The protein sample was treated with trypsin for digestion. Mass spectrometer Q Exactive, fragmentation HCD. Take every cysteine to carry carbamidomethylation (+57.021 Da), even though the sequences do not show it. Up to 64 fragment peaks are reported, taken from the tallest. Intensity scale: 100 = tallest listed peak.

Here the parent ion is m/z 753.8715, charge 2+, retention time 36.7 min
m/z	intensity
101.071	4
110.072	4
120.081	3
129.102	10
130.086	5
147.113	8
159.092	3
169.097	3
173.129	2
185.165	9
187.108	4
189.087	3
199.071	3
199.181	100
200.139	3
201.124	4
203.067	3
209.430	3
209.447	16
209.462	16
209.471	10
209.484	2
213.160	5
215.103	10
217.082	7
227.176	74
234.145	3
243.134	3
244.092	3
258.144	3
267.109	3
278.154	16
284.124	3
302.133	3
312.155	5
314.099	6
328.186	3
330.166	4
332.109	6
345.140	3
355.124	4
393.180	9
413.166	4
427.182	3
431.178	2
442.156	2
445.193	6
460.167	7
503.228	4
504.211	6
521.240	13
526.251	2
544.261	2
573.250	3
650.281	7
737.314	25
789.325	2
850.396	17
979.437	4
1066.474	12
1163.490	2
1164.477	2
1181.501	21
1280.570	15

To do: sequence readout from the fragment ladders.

The precursor's neutral mass is 1505.728 Da, given m/z 753.8715 and charge 2+.

Take water plus a proton (19.018) as the start and read the y series from the C-terminus:
y1 147.113: +128.095 = K
y2 278.154: +131.041 = M
y3 393.180: +115.026 = D
y4 521.240: +128.060 = Q
y5 650.281: +129.041 = E
y6 737.314: +87.033 = S
y7 850.396: +113.082 = L/I
y8 979.437: +129.041 = E
y9 1066.474: +87.037 = S
y10 1181.501: +115.027 = D
y11 1280.570: +99.069 = V
Delta (MH+ - last y): 226.17 = tentatively L/I + L/I

From these steps alone: <226.17>VDSELSEQDMK. Mass does not tell L from I, so L stands for either.

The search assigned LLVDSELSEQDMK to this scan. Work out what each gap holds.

LL weighs 226.168, for the gap of 226.17.
The peptide's calculated mass is 1505.728 Da.

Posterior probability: 0.99
Interpreted peaks: 101.071: Imm-Q, 129.102: y1-18, 130.086: y1-17, 147.113: y1, 173.129: int(LS-28), 185.165: int(LV-28), 187.108: int(VD-28), 189.087: int(SE-28), 199.071: int(SE-18), 199.181: a2, 201.124: int(LS), 203.067: int(DS), 213.160: int(LV), 215.103: int(VD), 217.082: int(SE), 227.176: b2, 243.134: int(EL), 244.092: int(QD), 278.154: y2, 284.124: int(VDS-18), 302.133: int(VDS), 312.155: int(SEL-18), 314.099: int(DSE-18), 328.186: int(LVD), 330.166: int(SEL), 332.109: int(DSE), 345.140: int(SEQ), 393.180: y3, 431.178: int(VDSE), 445.193: int(DSEL), 460.167: int(SEQD), 503.228: y4-18, 504.211: y4-17, 521.240: y4, 650.281: y5, 737.314: y6, 850.396: y7, 979.437: y8, 1066.474: y9, 1163.490: y10-18, 1164.477: y10-17, 1181.501: y10, 1280.570: y11